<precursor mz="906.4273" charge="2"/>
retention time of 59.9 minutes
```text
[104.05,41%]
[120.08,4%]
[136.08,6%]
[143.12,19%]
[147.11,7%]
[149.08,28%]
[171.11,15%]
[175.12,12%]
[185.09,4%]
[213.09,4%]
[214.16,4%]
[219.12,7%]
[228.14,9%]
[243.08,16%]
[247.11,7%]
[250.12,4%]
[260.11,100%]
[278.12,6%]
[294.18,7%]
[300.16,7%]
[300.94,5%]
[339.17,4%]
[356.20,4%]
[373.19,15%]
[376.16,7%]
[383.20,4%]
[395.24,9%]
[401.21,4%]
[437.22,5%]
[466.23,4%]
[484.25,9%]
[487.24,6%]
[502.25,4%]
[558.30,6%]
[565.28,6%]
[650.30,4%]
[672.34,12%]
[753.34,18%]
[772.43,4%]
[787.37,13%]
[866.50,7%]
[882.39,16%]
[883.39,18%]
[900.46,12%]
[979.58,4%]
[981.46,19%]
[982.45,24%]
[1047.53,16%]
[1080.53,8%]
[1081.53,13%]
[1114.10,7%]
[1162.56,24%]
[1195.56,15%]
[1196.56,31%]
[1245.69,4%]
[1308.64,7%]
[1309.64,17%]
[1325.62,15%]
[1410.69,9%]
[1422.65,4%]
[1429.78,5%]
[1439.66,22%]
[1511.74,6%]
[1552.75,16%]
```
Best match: MQINYDFLDNYTFK (very high)
Intensity explained: 49%; Bond coverage: 12 of 13; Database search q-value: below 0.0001; Measured neutral mass: 1810.840 Da
Fragment matches: imm. M at 104.05, imm. F at 120.08, imm. Y at 136.08, y1 at 147.11, internal IN at 228.14, b2-17 at 243.08, internal NY-28 at 250.12, b2 at 260.11, internal NY at 278.12, y2 at 294.18, internal QIN at 356.20, b3 at 373.19, y3 at 395.24, b4 at 487.24, y4 at 558.30, b5 at 650.30, y5 at 672.34, y6 at 787.37, y7 at 900.46, y8 at 1047.53, y9 at 1162.56, y10 at 1325.62, y11-17 at 1422.65, y11 at 1439.66, y12 at 1552.75
Probably mixed in: GIETTLDVVEGMQFDR, 2+, precursor 905.45. Ions: b2 at 171.11, y1 at 175.12, b3 at 300.16, b4 at 401.21, y3 at 437.22, y4 at 565.28, y6 at 753.34, y7 at 882.39, y8 at 981.46, y9 at 1080.53, y10 at 1195.56, y11 at 1308.64

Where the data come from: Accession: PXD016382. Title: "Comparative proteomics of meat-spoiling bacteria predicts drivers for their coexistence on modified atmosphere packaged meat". Sample details: material: bacterial cells; medium: meat simulation medium; time: exponential growth phase. The digestion used trypsin. Instrument used: Q Exactive HF-X. Fragmentation used: HCD.